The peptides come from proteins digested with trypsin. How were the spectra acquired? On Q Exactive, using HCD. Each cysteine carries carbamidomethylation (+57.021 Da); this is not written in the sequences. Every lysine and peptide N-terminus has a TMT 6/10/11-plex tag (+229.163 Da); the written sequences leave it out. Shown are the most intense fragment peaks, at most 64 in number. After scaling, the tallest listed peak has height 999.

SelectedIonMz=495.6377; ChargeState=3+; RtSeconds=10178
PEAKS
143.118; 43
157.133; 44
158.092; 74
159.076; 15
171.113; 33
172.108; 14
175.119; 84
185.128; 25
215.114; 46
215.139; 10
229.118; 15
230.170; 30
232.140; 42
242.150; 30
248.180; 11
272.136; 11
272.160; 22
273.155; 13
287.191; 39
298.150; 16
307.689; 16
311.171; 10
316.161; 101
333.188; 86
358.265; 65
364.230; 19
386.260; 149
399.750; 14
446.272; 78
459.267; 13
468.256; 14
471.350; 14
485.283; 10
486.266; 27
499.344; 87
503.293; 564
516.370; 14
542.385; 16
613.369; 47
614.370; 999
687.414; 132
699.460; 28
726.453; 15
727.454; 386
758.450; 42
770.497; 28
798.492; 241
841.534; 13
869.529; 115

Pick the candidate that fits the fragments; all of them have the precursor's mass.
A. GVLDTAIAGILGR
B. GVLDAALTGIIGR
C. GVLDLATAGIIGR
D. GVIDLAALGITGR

Option D. The counts of b and y ions that match are 8 for A, 7 for B, 10 for C and 14 for D.

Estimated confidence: near certain
Peaks accounted for: 175.12 [y1 +R], 232.14 [y2 +G], 333.19 [y3 +T], 446.27 [y4 +I], 503.29 [y5 +G], 687.41 [y7 +AL], 758.45 [y8 +A], 287.19 [b1 +G], 386.26 [b2 +V], 499.34 [b3 +I], 614.37 [b4 +D], 727.45 [b5 +L], 798.49 [b6 +A], 869.53 [b7 +A], 158.09 [y1-NH3], 215.11 [y2-NH3], 316.16 [y3-NH3], 485.28 [y5-H2O], 486.27 [y5-NH3], 358.27 [a2], 471.35 [a3], 699.46 [a5], 770.50 [a6], 841.53 [a7], 143.12 [internal LG-CO], 157.13 [internal LA-CO], 159.08 [internal TG], 171.11 [internal LG], 185.13 [internal LA], 215.14 [internal IT], 229.12 [internal ID], 242.15 [internal ALG], 272.16 [internal GIT], 230.17 [cleaved tag]